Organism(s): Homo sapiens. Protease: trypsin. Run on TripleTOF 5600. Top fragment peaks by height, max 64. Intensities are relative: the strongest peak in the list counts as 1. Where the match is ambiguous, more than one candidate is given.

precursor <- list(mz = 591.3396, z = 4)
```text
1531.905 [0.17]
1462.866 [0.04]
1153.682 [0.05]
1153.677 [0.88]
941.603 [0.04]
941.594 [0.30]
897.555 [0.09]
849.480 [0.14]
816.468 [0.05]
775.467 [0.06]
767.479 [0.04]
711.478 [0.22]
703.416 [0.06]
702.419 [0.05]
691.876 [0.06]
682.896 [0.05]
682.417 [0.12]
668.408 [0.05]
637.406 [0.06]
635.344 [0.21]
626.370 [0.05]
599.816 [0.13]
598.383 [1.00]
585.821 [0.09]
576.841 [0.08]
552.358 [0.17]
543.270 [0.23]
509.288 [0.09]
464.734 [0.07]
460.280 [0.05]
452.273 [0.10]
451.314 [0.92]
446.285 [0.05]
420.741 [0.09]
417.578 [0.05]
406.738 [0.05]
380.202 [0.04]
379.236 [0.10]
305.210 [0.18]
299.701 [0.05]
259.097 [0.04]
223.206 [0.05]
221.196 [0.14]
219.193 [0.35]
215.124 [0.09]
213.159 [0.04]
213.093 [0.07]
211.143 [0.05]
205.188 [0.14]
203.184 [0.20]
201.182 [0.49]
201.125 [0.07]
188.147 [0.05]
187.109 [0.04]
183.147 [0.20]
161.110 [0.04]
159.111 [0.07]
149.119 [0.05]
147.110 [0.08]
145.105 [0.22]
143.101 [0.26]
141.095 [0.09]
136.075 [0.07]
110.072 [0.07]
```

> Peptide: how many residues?
Number of residues: 17.

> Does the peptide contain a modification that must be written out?
Yes. What should be reported: an iTRAQ 8-plex tag on the N-terminus and an iTRAQ 8-plex tag on K17.

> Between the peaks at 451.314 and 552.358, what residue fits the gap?
The spacing comes out at 101.044. That corresponds to threonine (T), residue mass 101.048.

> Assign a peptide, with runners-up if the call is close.
1) [iTRAQ8plex]-NGGLGHMNIALLSDLTK[iTRAQ8plex] (99%)

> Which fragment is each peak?
110.072 imm. H | 305.210 tag ion | 420.741 b6++ | 451.314 y1 | 543.270 b8++ | 552.358 y2 | 599.816 b9++ | 635.344 b10++ | 691.876 b11++ | 703.416 b5

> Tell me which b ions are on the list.
b5, b6, b8, b9, b10 and b11.